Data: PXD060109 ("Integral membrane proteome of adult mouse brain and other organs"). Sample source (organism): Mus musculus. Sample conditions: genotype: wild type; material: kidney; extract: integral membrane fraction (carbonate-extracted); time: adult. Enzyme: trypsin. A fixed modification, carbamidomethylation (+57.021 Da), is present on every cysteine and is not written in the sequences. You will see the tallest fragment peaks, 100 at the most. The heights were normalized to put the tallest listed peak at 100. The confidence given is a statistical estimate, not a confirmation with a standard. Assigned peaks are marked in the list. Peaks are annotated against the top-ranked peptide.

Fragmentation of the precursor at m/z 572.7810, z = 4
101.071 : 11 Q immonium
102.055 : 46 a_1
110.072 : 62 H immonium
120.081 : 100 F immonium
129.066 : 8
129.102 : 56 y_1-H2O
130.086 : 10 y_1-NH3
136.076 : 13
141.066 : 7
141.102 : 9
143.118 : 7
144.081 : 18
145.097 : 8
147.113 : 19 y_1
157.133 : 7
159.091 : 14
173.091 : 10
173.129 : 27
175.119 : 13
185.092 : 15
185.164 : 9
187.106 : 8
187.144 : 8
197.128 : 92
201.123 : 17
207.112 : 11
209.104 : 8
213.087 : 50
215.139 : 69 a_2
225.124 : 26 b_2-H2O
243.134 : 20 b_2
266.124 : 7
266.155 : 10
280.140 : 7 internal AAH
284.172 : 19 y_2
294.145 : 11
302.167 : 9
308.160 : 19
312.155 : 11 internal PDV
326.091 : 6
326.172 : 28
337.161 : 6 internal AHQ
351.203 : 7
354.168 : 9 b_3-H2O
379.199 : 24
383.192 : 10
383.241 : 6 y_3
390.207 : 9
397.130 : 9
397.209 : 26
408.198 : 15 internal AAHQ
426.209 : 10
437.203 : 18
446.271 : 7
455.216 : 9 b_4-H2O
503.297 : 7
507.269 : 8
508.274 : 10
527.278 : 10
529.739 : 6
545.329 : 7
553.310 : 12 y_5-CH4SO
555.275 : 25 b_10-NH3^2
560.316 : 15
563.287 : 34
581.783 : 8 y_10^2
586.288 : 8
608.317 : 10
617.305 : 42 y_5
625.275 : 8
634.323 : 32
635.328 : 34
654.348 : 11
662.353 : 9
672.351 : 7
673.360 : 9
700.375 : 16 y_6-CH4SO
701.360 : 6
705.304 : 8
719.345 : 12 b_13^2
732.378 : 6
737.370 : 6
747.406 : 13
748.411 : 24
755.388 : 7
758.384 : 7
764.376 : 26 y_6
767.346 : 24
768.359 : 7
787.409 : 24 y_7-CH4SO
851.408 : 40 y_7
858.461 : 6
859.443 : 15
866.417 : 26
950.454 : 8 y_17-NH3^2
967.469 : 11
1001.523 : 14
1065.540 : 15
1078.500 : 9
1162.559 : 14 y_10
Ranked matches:
1) ELETVAAHQFPDVSFSM[Oxidation]VHK - 90%
Modified residues: oxidation on M17
Formula: C102H154N26O32S
Theoretical neutral mass: 2287.0943 Da
Intensity explained: 42%
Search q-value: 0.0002
Protein: BOS complex subunit NCLN (Ncln, Q8VCM8)
Protein positions: 340-359
Taxon: Mus musculus